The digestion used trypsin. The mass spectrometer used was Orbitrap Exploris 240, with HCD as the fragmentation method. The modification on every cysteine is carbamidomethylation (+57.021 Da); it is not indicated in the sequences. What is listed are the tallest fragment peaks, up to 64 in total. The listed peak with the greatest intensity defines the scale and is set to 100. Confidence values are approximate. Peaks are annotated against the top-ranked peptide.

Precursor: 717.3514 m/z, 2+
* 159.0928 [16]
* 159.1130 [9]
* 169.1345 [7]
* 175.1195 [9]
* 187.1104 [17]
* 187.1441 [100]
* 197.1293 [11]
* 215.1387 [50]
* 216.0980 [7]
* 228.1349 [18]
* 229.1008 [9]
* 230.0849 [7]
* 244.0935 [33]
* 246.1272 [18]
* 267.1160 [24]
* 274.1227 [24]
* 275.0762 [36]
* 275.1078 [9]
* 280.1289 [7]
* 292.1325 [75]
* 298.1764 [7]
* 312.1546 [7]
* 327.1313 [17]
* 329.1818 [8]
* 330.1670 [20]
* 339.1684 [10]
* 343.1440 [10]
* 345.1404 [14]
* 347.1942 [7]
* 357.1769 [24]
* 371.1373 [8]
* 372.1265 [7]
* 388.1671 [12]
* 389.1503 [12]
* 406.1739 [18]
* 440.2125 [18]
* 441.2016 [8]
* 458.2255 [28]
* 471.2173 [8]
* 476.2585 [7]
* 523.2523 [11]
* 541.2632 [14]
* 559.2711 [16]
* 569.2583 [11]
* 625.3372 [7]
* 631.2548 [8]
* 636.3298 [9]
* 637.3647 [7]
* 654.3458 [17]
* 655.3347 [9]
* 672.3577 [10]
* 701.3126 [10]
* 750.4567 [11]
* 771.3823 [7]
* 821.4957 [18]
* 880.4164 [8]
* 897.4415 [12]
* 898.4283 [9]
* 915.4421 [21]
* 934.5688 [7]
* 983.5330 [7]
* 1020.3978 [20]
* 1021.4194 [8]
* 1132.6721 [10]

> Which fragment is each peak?
m/z 292.13: y(2) +CI
m/z 406.17: y(3) +N
m/z 215.14: b(2) +TL
m/z 330.17: b(3) +D
m/z 458.23: b(4) +Q
m/z 559.27: b(5) +T
m/z 672.36: b(6) +L
m/z 915.44: b(8) +NE
m/z 274.12: y(2)-H2O
m/z 388.17: y(3)-H2O
m/z 389.15: y(3)-NH3
m/z 197.13: b(2)-H2O
m/z 312.15: b(3)-H2O
m/z 440.21: b(4)-H2O
m/z 441.20: b(4)-NH3
m/z 541.26: b(5)-H2O
m/z 654.35: b(6)-H2O
m/z 655.33: b(6)-NH3
m/z 897.44: b(8)-H2O
m/z 187.14: a(2)
m/z 216.10: internal-DQ-CO
m/z 228.13: internal-LN
m/z 244.09: internal-DQ
m/z 327.13: internal-DQT-H2O
m/z 329.18: internal-TLN
m/z 345.14: internal-DQT
m/z 357.18: internal-LDQ
m/z 471.22: internal-NELN

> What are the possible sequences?
TLDQTLNELNCI
P(correct): 99%

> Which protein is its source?
Tropomyosin alpha-4 chain (TPM4, P67936), residues 237 to 248.

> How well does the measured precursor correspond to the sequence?
Referenced to the computed m/z of 717.3507, the error is +1.0 ppm.

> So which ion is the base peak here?
m/z 187.1441: a(2), the first 2 residues (TL), charge 1+, minus CO.

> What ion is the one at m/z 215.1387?
mz=215.1387; ion=b(2); description=the first 2 residues (TL), charge 1+